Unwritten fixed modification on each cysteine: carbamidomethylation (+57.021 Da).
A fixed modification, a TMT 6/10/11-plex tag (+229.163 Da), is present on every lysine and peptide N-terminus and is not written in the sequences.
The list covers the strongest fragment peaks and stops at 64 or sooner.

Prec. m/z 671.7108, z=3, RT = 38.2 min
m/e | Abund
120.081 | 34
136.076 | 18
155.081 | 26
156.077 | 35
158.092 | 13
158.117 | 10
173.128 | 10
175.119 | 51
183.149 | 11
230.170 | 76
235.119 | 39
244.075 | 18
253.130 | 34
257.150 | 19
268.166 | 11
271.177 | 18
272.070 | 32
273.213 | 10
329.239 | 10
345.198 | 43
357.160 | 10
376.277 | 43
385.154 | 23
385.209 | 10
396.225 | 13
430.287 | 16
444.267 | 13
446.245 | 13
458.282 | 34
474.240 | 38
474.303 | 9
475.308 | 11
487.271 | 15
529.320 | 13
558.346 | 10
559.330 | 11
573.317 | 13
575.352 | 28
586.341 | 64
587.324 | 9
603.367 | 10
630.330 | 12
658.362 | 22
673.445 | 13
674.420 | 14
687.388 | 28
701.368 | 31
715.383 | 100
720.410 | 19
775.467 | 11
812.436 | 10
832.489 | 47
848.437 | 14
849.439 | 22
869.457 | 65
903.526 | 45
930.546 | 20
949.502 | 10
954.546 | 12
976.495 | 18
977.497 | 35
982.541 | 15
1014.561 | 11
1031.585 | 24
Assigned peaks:
175.119 y1 +R
474.303 y4 +VIS
575.352 y5 +T
674.420 y6 +V
775.467 y7 +T
832.489 y8 +G
903.526 y9 +A
1031.585 y10 +Q
345.198 b1 +D
458.282 b2 +I
586.341 b3 +Q
715.383 b4 +E
812.436 b5 +P
869.457 b6 +G
982.541 b7 +L
158.092 y1-NH3
1014.561 y10-NH3
430.287 a2
558.346 a3
687.388 a4
954.546 a7
155.081 internal PG
268.166 internal PGL
396.225 internal PGLQ
230.170 whole tag
Assignment: DIQEPGLQAGTVTVISR (99%)
Modifications: only the fixed ones; Theoretical neutral mass: 2012.1105 Da; Precursor mass error: +0.0 ppm; Backbone bonds with an ion: 14 of 16; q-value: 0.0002; Protein: Nectin cell adhesion molecule 2 (Nectin2, Q5FVC5); Location: 197-213; Protein's organism: Rattus norvegicus; Measured neutral mass: 2012.111 Da

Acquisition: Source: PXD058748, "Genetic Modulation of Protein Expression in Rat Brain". Sample from Rattus norvegicus. Sample details: material: whole brain. Proteolysis: trypsin. Recorded with HCD fragmentation (instrument: Orbitrap Fusion).